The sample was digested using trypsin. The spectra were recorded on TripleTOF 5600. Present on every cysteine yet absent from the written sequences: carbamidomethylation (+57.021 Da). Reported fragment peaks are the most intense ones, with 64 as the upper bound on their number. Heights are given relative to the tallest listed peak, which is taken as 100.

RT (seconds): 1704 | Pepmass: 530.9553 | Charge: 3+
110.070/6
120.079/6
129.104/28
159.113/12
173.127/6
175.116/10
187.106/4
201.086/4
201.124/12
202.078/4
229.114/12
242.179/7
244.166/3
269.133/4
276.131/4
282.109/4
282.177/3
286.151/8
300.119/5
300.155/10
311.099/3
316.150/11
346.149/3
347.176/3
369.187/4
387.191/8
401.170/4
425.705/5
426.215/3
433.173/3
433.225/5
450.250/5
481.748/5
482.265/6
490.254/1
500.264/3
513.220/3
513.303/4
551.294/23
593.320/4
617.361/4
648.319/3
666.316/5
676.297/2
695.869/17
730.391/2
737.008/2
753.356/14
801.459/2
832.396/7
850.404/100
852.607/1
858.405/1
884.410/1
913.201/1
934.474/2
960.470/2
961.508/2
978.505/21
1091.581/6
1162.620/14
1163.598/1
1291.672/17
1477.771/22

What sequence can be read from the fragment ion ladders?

Precursor neutral mass is 1589.844 Da (m/z 530.9553, charge state 3+).

y series, read from the C-terminus, starting from water plus a proton (19.018):
y1 175.116: +156.098 = R
y3 450.250: +275.134 = tentatively F + Q, or K + M(+15.99), order unknown
y4 551.294: +101.044 = T
y5 666.316: +115.022 = D
y6 753.356: +87.040 = S
y7 850.404: +97.048 = P
y8 978.505: +128.101 = K
y9 1091.581: +113.076 = L/I
y10 1162.620: +71.039 = A
y11 1291.672: +129.052 = E
y(n) 1477.771: +186.099 = tentatively W, or S + V, order unknown
Beyond the last y ion, up to the whole peptide (MH+): 113.08 = L/I

Take a proton (1.007) as the start and read the b series from the N-terminus:
b2 201.124: +200.117 = tentatively L/I + S, or T + V, order unknown
b(n) 500.264: +299.140 = residues not identified by this step

Joining the ladders at b 201.124 and y 1477.771: 87.04 = S
Joining the ladders at b 201.124 and y 1291.672: 99.06 = V

Sequence with mass gaps: LSVEALKPSDT<275.134>R. Any L could be I.

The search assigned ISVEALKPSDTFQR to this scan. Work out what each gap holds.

FQ accounts for the 275.134 gap (calc. 275.127).
The whole peptide comes to 1589.841 Da, against 1589.844 measured.

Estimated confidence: near certain, 99%
Matched peaks: 120.08 [imm. F]; 159.11 [internal SV-CO]; 173.13 [a2+]; 175.12 [y1+]; 187.11 [internal SV]; 201.09 [internal EA]; 201.12 [b2+]; 282.11 [internal PSD-H2O]; 282.18 [b3-H2O+]; 286.15 [y2-NH3+]; 300.12 [internal PSD]; 300.16 [internal VEA]; 316.15 [internal SVE]; 425.71 [y7++]; 433.23 [y3-NH3+]; 450.25 [y3+]; 482.27 [b5-H2O+]; 500.26 [b5+]; 551.29 [y4+]; 648.32 [y5-H2O+]; 666.32 [y5+]; 676.30 [internal PSDTFQ]; 695.87 [y12++]; 730.39 [y13-H2O++]; 753.36 [y6+]; 832.40 [y7-H2O+]; 850.40 [y7+]; 978.51 [y8+]; 1091.58 [y9+]; 1162.62 [y10+]; 1291.67 [y11+]; 1477.77 [y13+]